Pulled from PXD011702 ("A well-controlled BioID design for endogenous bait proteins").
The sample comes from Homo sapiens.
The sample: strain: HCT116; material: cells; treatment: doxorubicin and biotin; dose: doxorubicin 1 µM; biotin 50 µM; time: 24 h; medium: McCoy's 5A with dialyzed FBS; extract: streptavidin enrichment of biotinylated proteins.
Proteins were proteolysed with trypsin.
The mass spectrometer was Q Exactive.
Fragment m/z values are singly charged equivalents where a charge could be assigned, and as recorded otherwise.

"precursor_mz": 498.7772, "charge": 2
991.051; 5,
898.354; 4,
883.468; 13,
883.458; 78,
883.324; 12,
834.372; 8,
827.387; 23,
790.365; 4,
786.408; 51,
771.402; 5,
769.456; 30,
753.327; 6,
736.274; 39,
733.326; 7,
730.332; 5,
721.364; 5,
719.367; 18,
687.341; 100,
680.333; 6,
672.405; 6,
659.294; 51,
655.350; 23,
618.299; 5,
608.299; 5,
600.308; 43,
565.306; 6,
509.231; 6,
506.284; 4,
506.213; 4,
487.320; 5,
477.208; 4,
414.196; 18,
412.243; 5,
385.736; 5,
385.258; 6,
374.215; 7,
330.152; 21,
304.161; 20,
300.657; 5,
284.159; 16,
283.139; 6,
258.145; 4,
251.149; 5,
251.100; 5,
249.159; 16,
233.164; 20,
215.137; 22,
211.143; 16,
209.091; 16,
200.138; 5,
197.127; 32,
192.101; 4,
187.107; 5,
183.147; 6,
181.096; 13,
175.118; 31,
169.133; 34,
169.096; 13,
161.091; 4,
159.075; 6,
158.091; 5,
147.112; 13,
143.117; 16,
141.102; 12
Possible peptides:
1) IPVSPEQAR (prob. 0.99)
Modifications: none
Molecular formula: C43H73N13O14
Calculated mass: 995.5400 Da
Error: -0.1 ppm
Matched intensity: 30%
Backbone bonds with an ion: 6 of 8
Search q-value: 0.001
Protein match: Actin-related protein 8 (ACTR8, Q9H981)
Protein positions: 129-137
Taxon: Homo sapiens
Observed mass: 995.540 Da
Labelled peaks: y1 (175.118), y3 (374.215), y5 (600.308), y5^2 (300.657), y6 (687.341), y7 (786.408), y8 (883.468), b2 (211.143), y1-NH3 (158.091), a2 (183.147), internal-PVS (284.159)